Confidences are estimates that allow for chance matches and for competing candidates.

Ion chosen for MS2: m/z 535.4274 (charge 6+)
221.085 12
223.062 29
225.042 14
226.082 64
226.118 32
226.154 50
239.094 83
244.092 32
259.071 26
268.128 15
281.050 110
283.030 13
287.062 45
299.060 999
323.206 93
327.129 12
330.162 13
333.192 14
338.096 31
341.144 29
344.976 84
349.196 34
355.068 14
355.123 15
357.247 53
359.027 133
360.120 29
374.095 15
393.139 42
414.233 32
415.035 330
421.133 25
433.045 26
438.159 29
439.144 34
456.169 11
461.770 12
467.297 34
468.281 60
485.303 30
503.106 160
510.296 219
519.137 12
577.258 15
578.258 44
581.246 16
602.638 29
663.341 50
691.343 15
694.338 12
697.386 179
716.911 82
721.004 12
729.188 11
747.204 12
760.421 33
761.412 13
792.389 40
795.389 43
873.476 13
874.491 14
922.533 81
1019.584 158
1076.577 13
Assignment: SLENETLNKEEDC(+45.99)HSPTSKPPKPDQPLK
Reliability: 90%
Competing matches: nothing close
Chemical formula: C135H219N37O49S2
Monoisotopic mass: 3206.5224 Da
Mass error: -0.5 ppm
Share of listed intensity explained: 31%
Protein match: Eukaryotic translation initiation factor 4B (EIF4B, P23588)
Peaks accounted for:
| m/z | ion |
|---|---|
| 357.25 | y3 |
| 485.30 | y4 |
| 697.39 | y6 |
| 349.20 | y6++ |
| 922.53 | y8 |
| 461.77 | y8++ |
| 1019.58 | y9 |
| 510.30 | y9++ |
| 716.91 | y13++ |
| 760.42 | y14++ |
| 602.64 | y16+++ |
| 330.16 | b3 |
| 467.30 | y4-H2O |
| 468.28 | y4-NH3 |
| 323.21 | int(KPP) |
| 341.14 | int(PDQ) |
| 374.10 | int(C(+45.99)HS) |
| 414.23 | int(PTSK) |
| 663.34 | int(PPKPDQ) |

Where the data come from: Source organism: Homo sapiens. The study identifies PHF3 as a reader of the phosphorylated RNA polymerase II C-terminal domain and a regulator of transcription and mRNA stability. This dataset maps the PHF3 interactome: FLAG-tagged PHF3 was transiently expressed in HEK293T cells and immunoprecipitated with anti-FLAG beads, with empty-vector immunoprecipitations as controls, across several independent experiments. Digestion of the proteins employed trypsin. Instrument used: Q Exactive. Fragmentation used: HCD.